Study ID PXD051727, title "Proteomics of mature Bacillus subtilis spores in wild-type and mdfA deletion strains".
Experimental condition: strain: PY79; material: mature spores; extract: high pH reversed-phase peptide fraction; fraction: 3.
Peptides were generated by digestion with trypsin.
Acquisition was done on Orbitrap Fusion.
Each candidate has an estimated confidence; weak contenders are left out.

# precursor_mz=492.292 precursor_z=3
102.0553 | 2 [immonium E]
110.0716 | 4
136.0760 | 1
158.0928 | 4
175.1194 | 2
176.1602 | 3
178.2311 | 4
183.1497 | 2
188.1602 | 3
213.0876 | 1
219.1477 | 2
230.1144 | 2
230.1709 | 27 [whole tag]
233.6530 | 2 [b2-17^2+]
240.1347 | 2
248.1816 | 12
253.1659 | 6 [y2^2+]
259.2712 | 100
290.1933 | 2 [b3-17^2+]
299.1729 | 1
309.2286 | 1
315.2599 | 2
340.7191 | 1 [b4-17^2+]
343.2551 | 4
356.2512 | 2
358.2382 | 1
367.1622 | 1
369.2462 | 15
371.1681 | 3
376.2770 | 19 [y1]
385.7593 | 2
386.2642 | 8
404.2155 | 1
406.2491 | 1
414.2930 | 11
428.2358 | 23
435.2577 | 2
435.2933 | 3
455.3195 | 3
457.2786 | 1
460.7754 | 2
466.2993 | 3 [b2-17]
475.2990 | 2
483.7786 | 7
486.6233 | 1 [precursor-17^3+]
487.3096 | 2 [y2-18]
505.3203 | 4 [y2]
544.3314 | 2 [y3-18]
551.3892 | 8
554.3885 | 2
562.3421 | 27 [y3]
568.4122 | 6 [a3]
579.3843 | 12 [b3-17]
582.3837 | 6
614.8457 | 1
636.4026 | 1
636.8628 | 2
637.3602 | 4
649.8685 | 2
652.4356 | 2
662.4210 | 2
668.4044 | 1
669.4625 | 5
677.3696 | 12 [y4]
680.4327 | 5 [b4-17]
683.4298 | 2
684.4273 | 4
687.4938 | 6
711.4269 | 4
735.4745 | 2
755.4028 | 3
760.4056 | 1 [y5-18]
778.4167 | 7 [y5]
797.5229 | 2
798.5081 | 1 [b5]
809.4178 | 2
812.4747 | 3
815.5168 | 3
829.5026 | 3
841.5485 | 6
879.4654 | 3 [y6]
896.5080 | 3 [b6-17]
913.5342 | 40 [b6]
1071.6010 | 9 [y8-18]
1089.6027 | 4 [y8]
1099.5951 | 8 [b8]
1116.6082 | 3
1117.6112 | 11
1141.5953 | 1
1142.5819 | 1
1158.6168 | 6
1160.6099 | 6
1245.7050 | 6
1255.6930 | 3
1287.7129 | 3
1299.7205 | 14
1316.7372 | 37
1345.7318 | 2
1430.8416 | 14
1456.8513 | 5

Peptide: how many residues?
Peptide length = 9 residues.

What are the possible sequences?
[+229.1629]-RPLTTDGEK[+229.1629], very high, 99%

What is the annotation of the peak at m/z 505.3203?
m/z 505.3203 represents y2, namely the last 2 residues (EK), charge 1+.

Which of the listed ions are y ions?
y1, y2, y3, y4, y5, y6 and y8.

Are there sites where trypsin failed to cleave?
No, none.